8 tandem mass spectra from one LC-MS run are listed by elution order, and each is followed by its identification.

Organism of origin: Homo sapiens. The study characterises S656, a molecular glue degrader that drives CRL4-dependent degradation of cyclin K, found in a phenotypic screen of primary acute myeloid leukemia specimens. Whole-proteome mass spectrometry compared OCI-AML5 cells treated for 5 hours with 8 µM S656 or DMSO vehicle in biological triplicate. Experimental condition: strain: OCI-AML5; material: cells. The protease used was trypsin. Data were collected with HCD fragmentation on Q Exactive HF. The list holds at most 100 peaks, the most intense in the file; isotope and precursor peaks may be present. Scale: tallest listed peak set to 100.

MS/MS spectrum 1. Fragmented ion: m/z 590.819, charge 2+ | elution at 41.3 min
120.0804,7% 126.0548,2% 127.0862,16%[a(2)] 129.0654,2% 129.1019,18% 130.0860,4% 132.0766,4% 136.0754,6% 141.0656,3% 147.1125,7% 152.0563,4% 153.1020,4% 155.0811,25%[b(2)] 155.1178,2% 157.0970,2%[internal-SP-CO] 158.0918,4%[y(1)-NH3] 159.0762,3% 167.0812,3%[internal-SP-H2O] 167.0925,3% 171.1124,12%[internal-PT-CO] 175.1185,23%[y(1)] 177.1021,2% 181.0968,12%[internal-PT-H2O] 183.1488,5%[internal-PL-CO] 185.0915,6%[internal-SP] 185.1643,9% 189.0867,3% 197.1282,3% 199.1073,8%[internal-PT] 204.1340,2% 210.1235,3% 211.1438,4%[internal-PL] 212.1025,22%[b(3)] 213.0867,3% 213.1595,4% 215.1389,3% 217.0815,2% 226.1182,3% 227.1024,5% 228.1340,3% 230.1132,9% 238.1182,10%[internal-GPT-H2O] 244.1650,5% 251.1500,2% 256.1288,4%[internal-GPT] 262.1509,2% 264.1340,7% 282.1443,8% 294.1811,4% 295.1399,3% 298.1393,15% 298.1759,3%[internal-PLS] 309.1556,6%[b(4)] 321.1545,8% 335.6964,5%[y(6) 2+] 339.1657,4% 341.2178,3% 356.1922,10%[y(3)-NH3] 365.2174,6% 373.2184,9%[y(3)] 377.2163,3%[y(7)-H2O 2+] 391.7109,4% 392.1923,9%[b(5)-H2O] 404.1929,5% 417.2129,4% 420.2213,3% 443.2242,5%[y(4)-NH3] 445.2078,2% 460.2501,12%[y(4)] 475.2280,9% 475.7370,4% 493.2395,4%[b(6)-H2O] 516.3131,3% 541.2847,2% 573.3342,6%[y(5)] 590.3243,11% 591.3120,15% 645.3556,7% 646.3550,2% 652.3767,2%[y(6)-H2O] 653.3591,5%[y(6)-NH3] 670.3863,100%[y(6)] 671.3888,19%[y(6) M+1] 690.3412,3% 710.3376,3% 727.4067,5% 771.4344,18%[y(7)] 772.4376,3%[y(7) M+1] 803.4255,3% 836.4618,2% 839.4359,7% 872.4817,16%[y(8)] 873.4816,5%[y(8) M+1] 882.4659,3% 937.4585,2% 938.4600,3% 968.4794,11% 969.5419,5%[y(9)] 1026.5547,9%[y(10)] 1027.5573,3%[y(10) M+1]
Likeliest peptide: (+26.02)-AGGPTTPLSPTR
Est. probability: 90%
Not ruled out: none close
Taxon: Homo sapiens

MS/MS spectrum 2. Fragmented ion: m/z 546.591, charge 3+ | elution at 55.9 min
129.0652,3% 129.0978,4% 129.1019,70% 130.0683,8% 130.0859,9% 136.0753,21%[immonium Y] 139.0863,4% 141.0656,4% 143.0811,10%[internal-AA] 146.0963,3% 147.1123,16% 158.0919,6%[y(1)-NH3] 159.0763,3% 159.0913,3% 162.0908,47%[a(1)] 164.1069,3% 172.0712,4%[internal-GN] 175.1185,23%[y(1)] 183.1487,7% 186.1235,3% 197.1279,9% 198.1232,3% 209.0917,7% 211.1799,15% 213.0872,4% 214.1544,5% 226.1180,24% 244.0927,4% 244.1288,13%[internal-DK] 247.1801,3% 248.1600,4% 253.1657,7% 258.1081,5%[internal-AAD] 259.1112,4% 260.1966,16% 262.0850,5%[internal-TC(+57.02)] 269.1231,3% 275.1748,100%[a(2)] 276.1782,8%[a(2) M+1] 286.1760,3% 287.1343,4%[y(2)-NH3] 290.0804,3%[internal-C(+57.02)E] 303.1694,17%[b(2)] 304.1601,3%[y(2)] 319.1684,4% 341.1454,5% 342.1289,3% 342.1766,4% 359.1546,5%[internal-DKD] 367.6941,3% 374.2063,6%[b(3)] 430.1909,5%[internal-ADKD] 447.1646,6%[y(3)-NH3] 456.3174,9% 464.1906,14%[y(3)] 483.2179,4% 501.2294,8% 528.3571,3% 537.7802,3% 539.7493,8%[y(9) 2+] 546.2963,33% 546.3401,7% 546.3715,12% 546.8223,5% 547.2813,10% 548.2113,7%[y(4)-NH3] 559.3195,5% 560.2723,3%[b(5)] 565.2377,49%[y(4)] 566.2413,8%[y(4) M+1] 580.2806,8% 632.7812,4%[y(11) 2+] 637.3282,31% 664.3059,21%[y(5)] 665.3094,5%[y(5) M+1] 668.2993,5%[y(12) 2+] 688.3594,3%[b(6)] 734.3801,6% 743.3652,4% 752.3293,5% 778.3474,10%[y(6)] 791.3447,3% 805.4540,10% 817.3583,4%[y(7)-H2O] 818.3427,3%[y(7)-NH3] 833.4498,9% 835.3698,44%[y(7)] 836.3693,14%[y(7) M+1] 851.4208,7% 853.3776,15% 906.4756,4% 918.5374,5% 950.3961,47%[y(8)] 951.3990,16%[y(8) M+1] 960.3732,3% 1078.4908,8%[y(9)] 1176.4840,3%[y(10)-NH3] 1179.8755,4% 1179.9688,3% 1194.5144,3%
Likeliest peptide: (+26.02)-YLAADKDGNVTC(+57.02)ER
Est. probability: 85%
Not ruled out: none close
Taxon: Homo sapiens

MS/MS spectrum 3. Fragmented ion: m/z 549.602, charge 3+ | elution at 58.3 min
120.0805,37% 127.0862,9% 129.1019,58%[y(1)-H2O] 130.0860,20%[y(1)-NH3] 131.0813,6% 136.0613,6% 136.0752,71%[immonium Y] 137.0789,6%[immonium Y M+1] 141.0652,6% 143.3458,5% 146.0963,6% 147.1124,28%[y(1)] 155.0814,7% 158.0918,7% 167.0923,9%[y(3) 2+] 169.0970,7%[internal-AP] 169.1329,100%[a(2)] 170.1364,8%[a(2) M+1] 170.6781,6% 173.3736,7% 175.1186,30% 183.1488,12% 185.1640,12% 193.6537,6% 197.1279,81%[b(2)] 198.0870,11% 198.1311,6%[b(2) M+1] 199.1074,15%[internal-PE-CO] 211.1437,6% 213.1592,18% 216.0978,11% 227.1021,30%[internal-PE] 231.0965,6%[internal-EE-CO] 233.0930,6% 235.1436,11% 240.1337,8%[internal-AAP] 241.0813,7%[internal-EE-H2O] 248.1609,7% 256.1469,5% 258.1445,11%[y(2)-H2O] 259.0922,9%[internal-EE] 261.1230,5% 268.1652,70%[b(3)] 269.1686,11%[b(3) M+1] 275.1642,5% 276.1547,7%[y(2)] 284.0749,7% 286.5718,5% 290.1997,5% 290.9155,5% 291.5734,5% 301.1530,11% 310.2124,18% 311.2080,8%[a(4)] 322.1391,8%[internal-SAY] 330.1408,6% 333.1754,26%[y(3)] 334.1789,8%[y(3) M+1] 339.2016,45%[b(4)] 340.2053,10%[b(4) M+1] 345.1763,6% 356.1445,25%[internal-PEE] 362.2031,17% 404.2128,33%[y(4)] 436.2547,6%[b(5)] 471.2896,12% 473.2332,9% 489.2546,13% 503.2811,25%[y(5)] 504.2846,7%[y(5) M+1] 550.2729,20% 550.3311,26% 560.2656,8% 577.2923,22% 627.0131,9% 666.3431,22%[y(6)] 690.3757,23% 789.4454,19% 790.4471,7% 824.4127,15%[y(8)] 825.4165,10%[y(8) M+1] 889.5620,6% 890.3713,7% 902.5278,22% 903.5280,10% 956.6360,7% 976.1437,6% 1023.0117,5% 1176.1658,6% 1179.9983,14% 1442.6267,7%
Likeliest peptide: (+26.02)-LGAAPEEESAYVAGEK
Est. probability: 90%
Not ruled out: none close
Taxon: Homo sapiens

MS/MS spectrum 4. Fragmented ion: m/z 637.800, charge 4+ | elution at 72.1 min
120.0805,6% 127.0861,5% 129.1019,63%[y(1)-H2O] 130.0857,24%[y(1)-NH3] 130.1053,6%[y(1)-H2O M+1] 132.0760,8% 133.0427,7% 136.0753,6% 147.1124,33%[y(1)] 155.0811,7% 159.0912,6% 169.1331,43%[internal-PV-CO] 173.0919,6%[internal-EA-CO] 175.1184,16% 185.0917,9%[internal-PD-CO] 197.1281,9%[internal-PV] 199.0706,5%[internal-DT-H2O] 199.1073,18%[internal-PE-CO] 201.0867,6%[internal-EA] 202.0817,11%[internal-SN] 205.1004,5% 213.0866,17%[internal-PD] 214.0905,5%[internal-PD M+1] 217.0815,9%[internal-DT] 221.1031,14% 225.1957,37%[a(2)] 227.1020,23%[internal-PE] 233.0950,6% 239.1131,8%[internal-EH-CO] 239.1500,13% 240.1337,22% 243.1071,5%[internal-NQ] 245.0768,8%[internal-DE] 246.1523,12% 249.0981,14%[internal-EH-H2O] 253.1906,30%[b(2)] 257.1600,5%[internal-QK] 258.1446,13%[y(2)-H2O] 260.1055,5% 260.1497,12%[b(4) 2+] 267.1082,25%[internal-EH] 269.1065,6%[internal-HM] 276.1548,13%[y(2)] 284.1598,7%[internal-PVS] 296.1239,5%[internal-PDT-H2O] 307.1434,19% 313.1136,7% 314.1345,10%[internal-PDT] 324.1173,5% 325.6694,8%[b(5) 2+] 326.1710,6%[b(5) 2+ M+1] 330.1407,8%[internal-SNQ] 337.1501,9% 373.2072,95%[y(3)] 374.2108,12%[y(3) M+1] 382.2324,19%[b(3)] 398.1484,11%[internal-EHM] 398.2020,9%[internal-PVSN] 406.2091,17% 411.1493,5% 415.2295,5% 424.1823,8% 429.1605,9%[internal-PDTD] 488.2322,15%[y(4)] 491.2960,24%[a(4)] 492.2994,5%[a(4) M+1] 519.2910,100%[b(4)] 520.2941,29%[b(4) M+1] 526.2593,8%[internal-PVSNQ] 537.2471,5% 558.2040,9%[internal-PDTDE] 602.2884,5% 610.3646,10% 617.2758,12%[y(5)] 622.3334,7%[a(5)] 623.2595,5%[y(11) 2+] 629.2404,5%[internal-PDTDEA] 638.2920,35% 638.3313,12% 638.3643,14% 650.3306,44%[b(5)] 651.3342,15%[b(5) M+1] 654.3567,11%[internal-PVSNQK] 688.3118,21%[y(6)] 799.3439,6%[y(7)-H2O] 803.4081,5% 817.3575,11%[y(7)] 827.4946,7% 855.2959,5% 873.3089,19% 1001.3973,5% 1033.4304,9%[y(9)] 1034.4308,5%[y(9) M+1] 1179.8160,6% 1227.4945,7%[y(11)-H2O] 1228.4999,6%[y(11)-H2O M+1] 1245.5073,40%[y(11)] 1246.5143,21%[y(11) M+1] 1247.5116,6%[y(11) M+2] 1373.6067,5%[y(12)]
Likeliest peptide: (+26.02)-ILEHMPVSNQKPDTDEAEDPEK
Est. probability: 90%
Not ruled out: none close
Taxon: Homo sapiens

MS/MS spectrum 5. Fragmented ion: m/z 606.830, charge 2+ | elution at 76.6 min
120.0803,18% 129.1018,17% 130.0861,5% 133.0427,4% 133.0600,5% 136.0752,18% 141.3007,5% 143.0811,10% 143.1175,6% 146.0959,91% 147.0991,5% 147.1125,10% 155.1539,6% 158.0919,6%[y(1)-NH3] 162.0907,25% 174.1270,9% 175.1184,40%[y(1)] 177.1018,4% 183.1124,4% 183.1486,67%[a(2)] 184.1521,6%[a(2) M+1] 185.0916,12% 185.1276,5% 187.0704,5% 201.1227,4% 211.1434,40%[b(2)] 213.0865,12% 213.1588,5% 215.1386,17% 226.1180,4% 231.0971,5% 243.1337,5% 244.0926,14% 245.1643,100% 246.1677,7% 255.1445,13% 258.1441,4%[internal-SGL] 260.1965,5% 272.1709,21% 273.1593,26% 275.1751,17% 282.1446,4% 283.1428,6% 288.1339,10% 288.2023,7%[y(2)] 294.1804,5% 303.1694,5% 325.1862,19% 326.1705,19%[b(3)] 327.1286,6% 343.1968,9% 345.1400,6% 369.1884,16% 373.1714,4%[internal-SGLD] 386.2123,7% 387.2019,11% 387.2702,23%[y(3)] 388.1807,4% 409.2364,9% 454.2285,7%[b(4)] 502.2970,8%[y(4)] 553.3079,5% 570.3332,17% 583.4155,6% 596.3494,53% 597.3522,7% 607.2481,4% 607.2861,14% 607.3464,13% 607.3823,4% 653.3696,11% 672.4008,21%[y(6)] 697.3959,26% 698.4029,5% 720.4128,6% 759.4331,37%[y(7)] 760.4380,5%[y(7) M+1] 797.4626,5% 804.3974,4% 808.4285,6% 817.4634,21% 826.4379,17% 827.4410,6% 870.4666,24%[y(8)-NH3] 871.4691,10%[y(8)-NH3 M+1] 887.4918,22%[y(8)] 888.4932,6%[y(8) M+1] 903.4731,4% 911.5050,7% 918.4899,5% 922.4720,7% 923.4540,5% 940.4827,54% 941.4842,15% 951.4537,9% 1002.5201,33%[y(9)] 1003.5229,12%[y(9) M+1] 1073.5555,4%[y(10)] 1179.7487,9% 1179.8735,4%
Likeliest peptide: (+26.02)-LADQSGLDVIR
Est. probability: 90%
Not ruled out: none close
Taxon: Homo sapiens

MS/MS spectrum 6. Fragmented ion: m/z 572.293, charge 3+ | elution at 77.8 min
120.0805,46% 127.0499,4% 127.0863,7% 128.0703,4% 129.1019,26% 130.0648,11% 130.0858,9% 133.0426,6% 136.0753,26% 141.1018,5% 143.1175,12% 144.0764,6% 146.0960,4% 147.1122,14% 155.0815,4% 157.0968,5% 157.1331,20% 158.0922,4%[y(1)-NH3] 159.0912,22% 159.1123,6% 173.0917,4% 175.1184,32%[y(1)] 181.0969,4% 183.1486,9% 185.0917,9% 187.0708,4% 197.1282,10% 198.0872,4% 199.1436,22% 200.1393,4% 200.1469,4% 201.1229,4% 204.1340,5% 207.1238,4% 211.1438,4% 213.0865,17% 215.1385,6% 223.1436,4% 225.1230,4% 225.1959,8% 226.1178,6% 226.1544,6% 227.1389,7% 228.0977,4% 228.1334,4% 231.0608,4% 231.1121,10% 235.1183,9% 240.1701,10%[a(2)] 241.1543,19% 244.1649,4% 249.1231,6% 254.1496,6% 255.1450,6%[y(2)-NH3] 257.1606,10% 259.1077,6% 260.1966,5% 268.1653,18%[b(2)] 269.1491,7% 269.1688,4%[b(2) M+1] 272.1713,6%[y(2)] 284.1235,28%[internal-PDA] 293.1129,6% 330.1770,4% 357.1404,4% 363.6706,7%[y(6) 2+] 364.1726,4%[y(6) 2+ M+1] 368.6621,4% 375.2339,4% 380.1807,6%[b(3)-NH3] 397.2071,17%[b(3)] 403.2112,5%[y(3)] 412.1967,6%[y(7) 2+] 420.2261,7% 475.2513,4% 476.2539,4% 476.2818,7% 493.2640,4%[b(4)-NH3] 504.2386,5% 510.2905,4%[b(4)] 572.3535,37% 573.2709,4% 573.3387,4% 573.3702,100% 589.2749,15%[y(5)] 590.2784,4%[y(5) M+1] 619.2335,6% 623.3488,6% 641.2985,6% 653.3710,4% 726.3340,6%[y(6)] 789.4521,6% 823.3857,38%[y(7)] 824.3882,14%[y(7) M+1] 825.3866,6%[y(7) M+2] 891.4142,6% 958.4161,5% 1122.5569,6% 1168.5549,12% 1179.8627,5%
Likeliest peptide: (+26.02)-LQELPDAVPHGEMPR
Est. probability: 90%
Not ruled out: none close
Taxon: Homo sapiens

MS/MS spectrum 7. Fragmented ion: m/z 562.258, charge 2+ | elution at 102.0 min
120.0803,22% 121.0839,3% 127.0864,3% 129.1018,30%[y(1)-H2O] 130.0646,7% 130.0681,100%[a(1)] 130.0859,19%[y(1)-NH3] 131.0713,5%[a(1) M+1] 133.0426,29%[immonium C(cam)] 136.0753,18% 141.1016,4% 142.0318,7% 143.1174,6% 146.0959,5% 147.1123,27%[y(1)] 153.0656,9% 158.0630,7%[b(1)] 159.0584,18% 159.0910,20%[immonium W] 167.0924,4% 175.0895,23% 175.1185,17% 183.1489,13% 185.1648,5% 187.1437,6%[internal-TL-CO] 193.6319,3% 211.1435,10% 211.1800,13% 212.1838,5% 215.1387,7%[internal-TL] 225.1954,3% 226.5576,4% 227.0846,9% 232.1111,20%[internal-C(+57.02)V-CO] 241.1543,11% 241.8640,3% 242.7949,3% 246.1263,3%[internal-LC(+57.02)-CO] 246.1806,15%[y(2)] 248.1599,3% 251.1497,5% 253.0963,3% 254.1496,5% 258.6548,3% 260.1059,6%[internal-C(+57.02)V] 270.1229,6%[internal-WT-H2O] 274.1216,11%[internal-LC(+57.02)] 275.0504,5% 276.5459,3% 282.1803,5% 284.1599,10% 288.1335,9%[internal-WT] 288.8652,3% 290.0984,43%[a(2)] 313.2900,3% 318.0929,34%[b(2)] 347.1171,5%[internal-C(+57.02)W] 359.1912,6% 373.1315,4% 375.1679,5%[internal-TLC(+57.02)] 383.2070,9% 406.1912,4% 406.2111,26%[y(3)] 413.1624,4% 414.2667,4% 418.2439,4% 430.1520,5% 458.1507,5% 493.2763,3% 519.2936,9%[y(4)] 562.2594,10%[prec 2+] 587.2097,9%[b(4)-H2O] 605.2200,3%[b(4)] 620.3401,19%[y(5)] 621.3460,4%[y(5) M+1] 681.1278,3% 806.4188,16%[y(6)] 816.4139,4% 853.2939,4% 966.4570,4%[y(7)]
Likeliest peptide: (+26.02)-MC(+57.02)WTLC(+57.02)VK
Est. probability: 90%
Not ruled out: none close
Taxon: Homo sapiens

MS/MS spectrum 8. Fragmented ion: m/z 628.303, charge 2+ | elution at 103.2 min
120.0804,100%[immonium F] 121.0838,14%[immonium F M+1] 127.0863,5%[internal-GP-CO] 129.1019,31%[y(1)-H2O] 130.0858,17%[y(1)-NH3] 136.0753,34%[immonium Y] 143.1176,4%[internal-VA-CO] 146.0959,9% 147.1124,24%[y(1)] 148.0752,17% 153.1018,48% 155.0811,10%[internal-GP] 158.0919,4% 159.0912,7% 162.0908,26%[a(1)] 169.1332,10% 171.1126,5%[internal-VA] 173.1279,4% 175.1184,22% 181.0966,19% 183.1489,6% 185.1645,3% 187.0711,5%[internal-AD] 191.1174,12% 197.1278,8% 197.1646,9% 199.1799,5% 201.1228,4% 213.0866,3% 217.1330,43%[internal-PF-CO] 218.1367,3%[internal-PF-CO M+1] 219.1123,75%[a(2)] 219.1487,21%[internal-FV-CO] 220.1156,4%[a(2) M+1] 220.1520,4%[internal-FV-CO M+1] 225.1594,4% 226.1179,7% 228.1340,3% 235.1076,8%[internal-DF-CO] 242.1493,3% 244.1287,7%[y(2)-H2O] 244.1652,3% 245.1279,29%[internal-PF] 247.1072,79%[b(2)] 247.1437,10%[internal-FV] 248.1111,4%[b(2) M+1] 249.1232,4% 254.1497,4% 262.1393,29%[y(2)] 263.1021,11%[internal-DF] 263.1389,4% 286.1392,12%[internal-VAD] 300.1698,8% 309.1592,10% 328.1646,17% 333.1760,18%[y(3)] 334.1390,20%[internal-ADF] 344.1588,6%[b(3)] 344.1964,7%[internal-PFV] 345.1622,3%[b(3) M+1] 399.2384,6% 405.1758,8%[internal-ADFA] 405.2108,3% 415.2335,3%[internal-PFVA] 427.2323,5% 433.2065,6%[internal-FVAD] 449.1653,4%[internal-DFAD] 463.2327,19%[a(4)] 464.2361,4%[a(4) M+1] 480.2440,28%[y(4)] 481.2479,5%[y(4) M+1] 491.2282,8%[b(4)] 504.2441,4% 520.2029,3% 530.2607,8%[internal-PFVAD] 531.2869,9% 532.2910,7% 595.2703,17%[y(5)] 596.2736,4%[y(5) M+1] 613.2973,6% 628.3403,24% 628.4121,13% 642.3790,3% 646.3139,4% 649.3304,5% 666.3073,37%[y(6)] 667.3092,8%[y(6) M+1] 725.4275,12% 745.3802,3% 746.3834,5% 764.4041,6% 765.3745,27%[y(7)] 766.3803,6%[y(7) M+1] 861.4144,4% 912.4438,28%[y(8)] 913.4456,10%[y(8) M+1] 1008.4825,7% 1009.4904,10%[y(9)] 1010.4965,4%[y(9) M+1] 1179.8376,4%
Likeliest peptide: (+26.02)-YGPFVADFADK
Est. probability: 90%
Not ruled out: none close
Taxon: Homo sapiens